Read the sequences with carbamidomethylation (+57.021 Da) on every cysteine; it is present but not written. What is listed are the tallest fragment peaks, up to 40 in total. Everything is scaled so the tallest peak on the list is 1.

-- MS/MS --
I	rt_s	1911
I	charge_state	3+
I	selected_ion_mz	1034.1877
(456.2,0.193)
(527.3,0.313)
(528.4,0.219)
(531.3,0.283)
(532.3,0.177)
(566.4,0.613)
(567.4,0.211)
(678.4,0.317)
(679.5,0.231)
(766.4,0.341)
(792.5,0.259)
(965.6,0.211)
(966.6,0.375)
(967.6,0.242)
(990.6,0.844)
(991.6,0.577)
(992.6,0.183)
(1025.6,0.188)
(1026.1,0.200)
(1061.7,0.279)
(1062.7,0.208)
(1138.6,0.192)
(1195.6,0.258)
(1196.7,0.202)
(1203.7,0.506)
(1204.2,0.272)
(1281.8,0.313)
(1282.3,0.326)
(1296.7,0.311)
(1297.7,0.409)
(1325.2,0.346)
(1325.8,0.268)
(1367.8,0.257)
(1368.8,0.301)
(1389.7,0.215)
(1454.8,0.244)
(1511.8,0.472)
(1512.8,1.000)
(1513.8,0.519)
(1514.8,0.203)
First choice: FGTFSGVNM(+15.99)TVEGVAAQAQQAPTPEPPKPK [60%]
Fragment annotation:
* 531.3 = y10^2
* 566.4 = y5
* 567.4 = y5 iso1
* 678.4 = b7-H2O or y6-NH3
* 792.5 = y7
* 966.6 = y28^3
* 990.6 = y9
* 991.6 = y9 iso1
* 1061.7 = y10
* 1062.7 = y10 iso1

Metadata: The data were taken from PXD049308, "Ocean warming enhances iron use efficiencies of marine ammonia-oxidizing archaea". Derived from Nitrosopumilus maritimus SCM1. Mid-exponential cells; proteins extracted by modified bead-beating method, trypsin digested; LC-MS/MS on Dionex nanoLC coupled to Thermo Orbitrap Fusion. Conditions of this sample: strain: SCM1; material: whole cells; medium: trace metal clean medium with 1 mM ammonia. Peptides were produced with trypsin as the protease. Instrument: Orbitrap Fusion. Fragment masses are of low resolution, good to about 0.5 m/z.